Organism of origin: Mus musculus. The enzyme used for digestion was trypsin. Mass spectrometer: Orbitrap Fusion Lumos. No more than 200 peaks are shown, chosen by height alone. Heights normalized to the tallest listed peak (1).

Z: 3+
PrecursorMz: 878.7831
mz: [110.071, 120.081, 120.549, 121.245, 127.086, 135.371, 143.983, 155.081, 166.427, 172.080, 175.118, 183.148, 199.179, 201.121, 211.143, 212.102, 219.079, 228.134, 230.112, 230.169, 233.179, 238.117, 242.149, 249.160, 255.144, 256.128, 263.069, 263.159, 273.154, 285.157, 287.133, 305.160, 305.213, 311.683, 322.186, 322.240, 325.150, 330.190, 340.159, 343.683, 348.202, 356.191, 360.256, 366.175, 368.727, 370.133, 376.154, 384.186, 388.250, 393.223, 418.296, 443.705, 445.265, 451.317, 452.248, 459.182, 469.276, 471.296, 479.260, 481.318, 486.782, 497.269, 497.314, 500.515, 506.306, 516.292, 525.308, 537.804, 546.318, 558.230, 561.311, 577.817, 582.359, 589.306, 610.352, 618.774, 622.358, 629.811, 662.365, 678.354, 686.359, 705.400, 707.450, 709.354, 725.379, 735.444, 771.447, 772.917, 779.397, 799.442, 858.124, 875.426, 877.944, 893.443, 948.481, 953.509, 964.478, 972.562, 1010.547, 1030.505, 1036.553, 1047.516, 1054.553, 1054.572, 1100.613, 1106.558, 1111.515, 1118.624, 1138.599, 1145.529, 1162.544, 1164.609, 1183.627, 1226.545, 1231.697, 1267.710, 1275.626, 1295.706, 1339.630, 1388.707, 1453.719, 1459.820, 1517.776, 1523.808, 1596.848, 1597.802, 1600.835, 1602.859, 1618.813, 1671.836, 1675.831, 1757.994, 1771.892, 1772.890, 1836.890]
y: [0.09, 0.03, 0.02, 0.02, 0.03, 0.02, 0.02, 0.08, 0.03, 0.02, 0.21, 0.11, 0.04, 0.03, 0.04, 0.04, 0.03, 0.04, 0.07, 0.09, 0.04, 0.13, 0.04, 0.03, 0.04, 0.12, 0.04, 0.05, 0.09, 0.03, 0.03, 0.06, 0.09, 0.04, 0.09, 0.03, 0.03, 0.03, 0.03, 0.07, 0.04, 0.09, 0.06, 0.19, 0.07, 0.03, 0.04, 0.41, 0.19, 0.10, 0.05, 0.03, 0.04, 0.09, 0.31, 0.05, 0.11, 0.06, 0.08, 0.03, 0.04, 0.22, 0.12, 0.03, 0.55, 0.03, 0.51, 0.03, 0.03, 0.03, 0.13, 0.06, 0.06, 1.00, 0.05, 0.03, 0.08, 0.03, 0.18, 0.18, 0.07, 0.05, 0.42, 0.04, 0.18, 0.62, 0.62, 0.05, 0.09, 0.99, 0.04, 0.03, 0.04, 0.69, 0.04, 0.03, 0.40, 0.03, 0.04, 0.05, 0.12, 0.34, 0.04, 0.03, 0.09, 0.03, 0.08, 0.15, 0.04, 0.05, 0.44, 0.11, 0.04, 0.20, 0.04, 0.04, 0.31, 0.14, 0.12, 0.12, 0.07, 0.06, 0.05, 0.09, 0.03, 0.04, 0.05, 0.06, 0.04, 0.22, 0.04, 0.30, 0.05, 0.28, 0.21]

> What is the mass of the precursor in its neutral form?
Result 2633.327 Da; calc: (m/z − 1.00728) × 3.

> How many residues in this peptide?
Residue count: 22.

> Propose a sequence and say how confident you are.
{"(+304.21)-M(+15.99)HPLPGTQLLDM(+15.99)AGGTGDIAFR": "99%"}

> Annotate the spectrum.
175.118 (y1); 322.186 (y2); 393.223 (y3); 506.306 (y4); 678.354 (y6); 779.397 (y7); 893.443 (y9); 964.478 (y10); 1111.515 (y11); 1226.545 (y12); 1339.630 (y13); 452.248 (b1); 589.306 (b2); 686.359 (b3); 343.683 (b3 2+); 799.442 (b4); 953.509 (b6); 1054.553 (b7); 1295.706 (b9); 1523.808 (b11); 305.160 (y2-NH3); 875.426 (y9-H2O); 1047.516 (y11-CH4SO); 1162.544 (y12-CH4SO); 1275.626 (y13-CH4SO); 1388.707 (y14-CH4SO); 1771.892 (y18-CH4SO); 525.308 (b2-CH4SO); 622.358 (b3-CH4SO); 735.444 (b4-CH4SO); 1036.553 (b7-H2O); 1118.624 (b8-CH4SO); 1164.609 (b8-H2O); 1459.820 (b11-CH4SO); 561.311 (a2); 771.447 (a4); 1267.710 (a9); 238.117 (int PGT-H2O); 256.128 (int PGT); 287.133 (int GTQ); 348.202 (int HPL); 376.154 (int LDM(+15.99)); 384.186 (int PGTQ); 497.269 (int PGTQL); 610.352 (int PGTQLL); 110.071 (immonium H); 120.081 (immonium F); 305.213 (cleaved tag)

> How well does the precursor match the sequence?
m/z (calc) = 878.7828; error = +0.3 ppm.

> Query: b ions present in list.
b1, b2, b3, b4, b6, b7, b9 and b11.

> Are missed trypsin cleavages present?
It has none.

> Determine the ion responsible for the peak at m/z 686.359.
The signal at m/z 686.359 corresponds to b3, namely the first 3 residues (MHP), charge 1+.